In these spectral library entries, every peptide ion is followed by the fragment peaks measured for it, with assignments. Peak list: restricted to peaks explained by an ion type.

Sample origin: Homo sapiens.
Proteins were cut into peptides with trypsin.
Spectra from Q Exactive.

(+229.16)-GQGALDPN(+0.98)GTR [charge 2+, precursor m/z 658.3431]
	[112.09,4] (imm. R-NH3)
	[141.07,2] (internal-GT-H2O)
	[158.09,18] (y1-NH3)
	[159.08,4] (internal-GT)
	[175.12,40] (y1)
	[213.09,6] (internal-DP)
	[230.17,28] (intact tag)
	[259.14,5] (y2-NH3)
	[259.20,4] (a1)
	[287.19,14] (b1)
	[315.18,5] (y3-H2O)
	[316.16,11] (y3-NH3)
	[333.19,87] (y3)
	[387.25,11] (a2)
	[415.25,13] (b2)
	[430.20,5] (y4-H2O)
	[431.19,9] (y4-NH3)
	[444.28,5] (a3)
	[448.21,30] (y4)
	[472.27,17] (b3)
	[515.31,21] (a4)
	[527.26,12] (y5-H2O)
	[528.24,11] (y5-NH3)
	[543.31,39] (b4)
	[545.27,100] (y5)
	[628.40,10] (a5)
	[656.39,18] (b5)
	[771.42,58] (b6)
	[983.50,4] (b8)
Probability: 0.99

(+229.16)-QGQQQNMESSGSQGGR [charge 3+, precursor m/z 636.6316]
	[158.09,25] (y1-NH3)
	[175.12,40] (y1)
	[186.09,13] (internal-GQ)
	[216.10,11] (internal-SQ)
	[230.17,49] (intact tag)
	[246.09,8] (internal-NM)
	[289.16,15] (y3)
	[330.23,20] (a1)
	[358.23,42] (b1)
	[398.22,22] (b2-NH3)
	[415.25,49] (b2)
	[515.31,33] (a3)
	[526.28,10] (b3-NH3)
	[543.31,100] (b3)
	[561.27,28] (y6)
	[643.37,17] (a4)
	[648.31,24] (y7)
	[671.36,43] (b4)
	[735.34,60] (y8)
	[799.42,13] (b5)
	[846.37,15] (y9-H2O)
	[864.38,35] (y9)
	[913.47,12] (b6)
Probability: 0.99

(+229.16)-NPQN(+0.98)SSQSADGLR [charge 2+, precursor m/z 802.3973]
	[112.09,6] (imm. R-NH3)
	[143.12,6] (internal-GL-CO)
	[158.09,11] (y1-NH3)
	[159.08,2] (internal-SA)
	[171.11,3] (internal-GL)
	[175.12,37] (y1)
	[216.10,3] (internal-SQ)
	[226.12,6] (internal-PQ)
	[230.17,66] (intact tag)
	[271.18,2] (y2-NH3)
	[288.20,3] (y2)
	[316.22,34] (a1)
	[328.20,6] (y3-NH3)
	[341.14,3] (internal-PQN(+0.98))
	[344.21,57] (b1)
	[345.22,100] (y3)
	[390.16,2] (internal-SSQS)
	[428.17,2] (internal-PQN(+0.98)S)
	[441.27,4] (b2)
	[443.22,4] (y4-NH3)
	[460.25,3] (y4)
	[541.33,6] (a3)
	[569.32,13] (b3)
	[573.26,3] (y11-H2O 2+)
	[618.32,6] (y6)
	[643.26,2] (internal-PQN(+0.98)SSQ)
	[667.32,4] (b4-NH3)
	[684.35,19] (b4)
	[743.38,2] (a5)
	[771.38,3] (b5)
	[793.88,4] (p-NH3 2+)
	[833.41,2] (y8)
	[858.41,3] (b6)
	[902.43,9] (y9-H2O)
	[920.44,55] (y9)
	[986.47,3] (b7)
	[1017.46,6] (y10-H2O)
	[1035.47,25] (y10)
	[1146.50,2] (y11-NH3)
	[1259.57,4] (b10)
	[1260.58,12] (y12)
Probability: 0.99

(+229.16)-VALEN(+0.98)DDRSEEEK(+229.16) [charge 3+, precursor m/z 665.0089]
	[112.09,5] (imm. R-NH3)
	[230.17,100] (intact tag)
	[231.06,7] (internal-N(+0.98)D)
	[301.24,21] (a1)
	[329.24,29] (b1)
	[372.28,5] (a2)
	[376.27,22] (y1)
	[400.27,29] (b2)
	[495.26,4] (y6-NH3 2+)
	[503.77,15] (y6 2+)
	[505.32,10] (y2)
	[513.36,16] (b3)
	[561.28,29] (y7 2+)
	[614.41,4] (a4)
	[616.35,8] (y3-H2O)
	[618.80,15] (y8 2+)
	[634.36,12] (y3)
	[642.40,14] (b4)
	[757.43,11] (b5)
	[763.40,5] (y4)
	[850.44,8] (y5)
	[872.45,11] (b6)
	[987.49,10] (b7)
Probability: 0.99

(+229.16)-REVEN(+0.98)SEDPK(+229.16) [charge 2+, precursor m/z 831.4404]
	[230.17,37] (intact tag)
	[376.28,14] (y1)
	[386.27,10] (b1)
	[473.33,100] (y2)
	[487.32,4] (a2)
	[498.29,7] (b2-NH3)
	[586.39,4] (a3)
	[597.36,7] (b3-NH3)
	[715.43,5] (a4)
	[726.40,6] (b4-NH3)
	[743.42,17] (b4)
	[804.43,8] (y5)
	[841.42,12] (b5-NH3)
	[858.45,37] (b5)
	[919.46,5] (y6)
	[1074.52,5] (b7)
	[1172.52,8] (b8-NH3)
	[1189.55,40] (b8)
Probability: 0.99

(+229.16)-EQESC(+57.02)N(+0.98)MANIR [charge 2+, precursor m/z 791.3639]
	[112.09,5] (imm. R-NH3)
	[133.04,8] (imm. C(cam))
	[157.11,4] (y1-H2O)
	[158.09,15] (y1-NH3)
	[175.12,50] (y1)
	[230.17,79] (intact tag)
	[247.07,4] (internal-N(+0.98)M)
	[271.18,11] (y2-NH3)
	[288.20,24] (y2)
	[317.13,10] (internal-MAN)
	[331.22,17] (a1)
	[359.21,33] (b1)
	[385.22,6] (y3-NH3)
	[402.24,4] (y3)
	[459.27,6] (a2)
	[473.28,7] (y4)
	[487.27,16] (b2)
	[587.30,8] (y5-NH3)
	[588.32,9] (a3)
	[604.32,100] (y5)
	[616.31,23] (b3)
	[675.35,5] (a4)
	[703.34,16] (b4)
	[719.35,14] (y6)
	[835.38,7] (a5)
	[863.38,9] (b5)
	[879.38,4] (y7)
	[966.41,5] (y8)
	[978.40,33] (b6)
	[1109.44,13] (b7)
	[1180.48,5] (b8)
	[1294.52,6] (b9)
Probability: 0.99